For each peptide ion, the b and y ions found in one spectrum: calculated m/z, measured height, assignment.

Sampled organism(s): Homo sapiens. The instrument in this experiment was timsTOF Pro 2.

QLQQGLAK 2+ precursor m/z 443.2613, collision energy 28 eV
218.150: 721 y2
242.150: 153 b2
331.234: 736 y3
370.208: 624 b3
388.255: 874 y4
498.267: 472 b4
516.314: 472 y5
555.289: 513 b5
644.373: 999 y6
757.457: 416 y7

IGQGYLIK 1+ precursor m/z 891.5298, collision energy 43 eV
260.197: 999 y2
356.193: 588 b4
373.281: 803 y3
519.256: 960 b5
536.344: 215 y4
593.366: 999 y5
632.340: 215 b6
721.424: 235 y6
745.424: 196 b7
778.446: 196 y7

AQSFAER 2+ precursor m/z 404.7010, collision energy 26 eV
200.103: 69 b2
287.135: 21 b3
304.162: 82 y2
375.199: 352 y3
434.203: 101 b4
505.241: 114 b5
522.267: 301 y4
609.299: 999 y5
737.358: 101 y6